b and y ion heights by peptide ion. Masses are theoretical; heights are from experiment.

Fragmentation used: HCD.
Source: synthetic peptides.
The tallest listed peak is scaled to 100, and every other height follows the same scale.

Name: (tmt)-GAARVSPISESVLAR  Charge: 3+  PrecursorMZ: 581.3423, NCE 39
175.119 100 y1
246.156 11 y2
287.192 4 b1
293.187 50 b4²⁺
342.721 4 b5²⁺
358.229 14 b2
359.240 10 y3
386.237 16 b6²⁺
429.266 17 b3
434.764 3 b7²⁺
458.309 6 y4
486.280 6 y9²⁺
491.306 14 b8²⁺
534.822 10 b9²⁺
545.341 27 y5
599.343 33 b10²⁺
642.859 69 b11²⁺
657.380 1 y12²⁺
674.383 8 y6
692.393 30 b12²⁺
692.899 22 y13²⁺
728.418 2 y14²⁺
748.935 12 b13²⁺
761.415 35 y7
784.454 9 b14²⁺
874.499 8 y8
971.552 21 y9
1058.584 8 y10
1157.652 4 y11
1284.711 2 b11

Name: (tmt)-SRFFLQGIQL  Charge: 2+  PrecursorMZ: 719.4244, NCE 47
132.102 50 y1
260.160 10 y2
317.202 23 b1
440.766 28 b5²⁺
473.303 35 b2
504.795 100 b6²⁺
533.306 65 b7²⁺
589.848 7 b8²⁺
620.372 12 b3
767.440 30 b4
880.524 43 b5
1008.583 25 b6
1065.604 33 b7
1121.647 3 y9

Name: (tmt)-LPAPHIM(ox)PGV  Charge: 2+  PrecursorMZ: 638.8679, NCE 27
272.160 26 y3
343.254 9 b1
373.232 13 b5²⁺
419.196 11 y4
429.774 14 b6²⁺
503.291 100 b7²⁺
511.344 6 b3
551.818 2 b8²⁺
580.328 5 b9²⁺
745.456 7 b5
766.392 2 y7
858.540 7 b6
934.482 3 y9
1005.575 6 b7

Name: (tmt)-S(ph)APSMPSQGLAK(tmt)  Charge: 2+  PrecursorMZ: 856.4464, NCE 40
376.276 100 y1
397.169 54 b1
447.313 74 y2
468.206 7 b2
560.397 19 y3
617.418 59 y4
652.290 3 b4
658.366 3 y11²⁺
745.477 16 y5
832.509 18 y6
929.562 87 y7
1060.602 6 y8
1147.634 7 y9
1244.687 22 y10
1315.724 3 y11

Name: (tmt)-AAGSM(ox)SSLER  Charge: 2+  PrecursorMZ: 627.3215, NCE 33
175.119 100 y1
301.207 44 b1
304.162 4 y2
372.244 23 b2
417.246 4 y3
429.266 10 b3
504.278 12 y4
516.298 10 b4
591.310 15 y5
663.333 4 b5
750.365 7 b6
837.397 15 b7
882.399 9 y8
950.481 8 b8
953.436 16 y9
1079.524 22 b9

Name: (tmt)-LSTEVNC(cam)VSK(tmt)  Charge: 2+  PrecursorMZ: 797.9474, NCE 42
343.254 74 b1
376.276 46 y1
430.286 48 b2
463.308 65 y2
531.334 34 b3
562.376 21 y3
660.377 100 b4
722.407 21 y4
759.445 24 b5
836.450 20 y5
873.488 25 b6
935.518 12 y6
1033.519 14 b7
1064.561 3 y7
1219.619 4 b9

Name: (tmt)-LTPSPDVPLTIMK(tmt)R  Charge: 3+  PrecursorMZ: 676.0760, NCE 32
343.254 12 b1
444.302 25 b2
544.347 25 y7²⁺
593.881 100 y8²⁺
791.963 25 y12²⁺
840.466 38 b6
842.487 12 y13²⁺

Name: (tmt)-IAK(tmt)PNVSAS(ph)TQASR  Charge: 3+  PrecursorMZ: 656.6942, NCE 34
175.119 36 y1
262.151 11 y2
333.188 15 y3
343.254 27 b1
386.278 100 b3²⁺
414.291 13 b2
434.805 3 b4²⁺
461.247 9 y4
491.826 33 b5²⁺
541.360 47 b6²⁺
562.294 43 y5
584.876 31 b7²⁺
620.395 23 b8²⁺
771.549 4 b3
813.414 6 y13²⁺
818.447 4 b11²⁺

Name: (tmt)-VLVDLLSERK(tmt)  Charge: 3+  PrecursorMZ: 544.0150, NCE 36
266.692 12 y2²⁺
329.239 14 b1
331.213 2 y3²⁺
374.729 2 y4²⁺
376.276 10 y1
431.271 2 y5²⁺
442.323 10 b2
487.813 100 y6²⁺
541.391 6 b3
545.327 3 y7²⁺
594.861 6 y8²⁺
627.885 3 b9²⁺
651.403 22 y9²⁺
656.418 67 b4
748.451 2 y4
769.502 23 b5
861.536 2 y5
882.586 5 b6
969.618 2 b7
1089.646 3 y7
1098.661 2 b8
1188.715 1 y8
1301.799 2 y9

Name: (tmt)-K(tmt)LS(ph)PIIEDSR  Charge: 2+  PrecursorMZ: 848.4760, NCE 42
175.119 17 y1
262.151 100 y2
377.178 10 y3
506.221 3 y4
587.428 28 b1
619.305 3 y5
700.512 6 b2
829.441 17 y7

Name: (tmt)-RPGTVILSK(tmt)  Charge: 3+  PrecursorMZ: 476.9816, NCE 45
193.639 5 b1²⁺
232.158 1 y2²⁺
270.676 4 b3²⁺
321.200 27 b4²⁺
370.734 23 b5²⁺
376.276 46 y1
386.271 25 b1
427.276 16 b6²⁺
445.300 3 y6²⁺
463.308 100 y2
483.324 2 b2
483.819 5 b7²⁺
527.335 2 b8²⁺
540.346 2 b3
576.392 61 y3
641.393 14 b4
689.476 16 y4
740.462 22 b5
788.544 2 y5
853.546 12 b6
889.592 1 y6
946.613 1 y7
966.630 2 b7
1043.666 2 y8
1053.662 2 b8

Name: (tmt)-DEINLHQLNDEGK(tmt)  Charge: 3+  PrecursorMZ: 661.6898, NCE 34
345.197 3 b1
376.276 7 y1
433.297 30 y2
474.240 9 b2
476.258 48 b6²⁺
516.780 3 y7²⁺
540.288 100 b7²⁺
562.340 31 y3
585.309 12 y8²⁺
587.324 10 b3
596.830 20 b8²⁺
641.851 1 y9²⁺
653.851 10 b9²⁺
677.367 24 y4
701.367 50 b4
711.365 12 b10²⁺
755.415 1 y11²⁺
775.886 5 b11²⁺
791.410 51 y5
804.397 1 b12²⁺
814.451 72 b5
904.494 45 y6
951.510 14 b6
1032.552 15 y7
1079.568 1 b7
1169.611 2 y8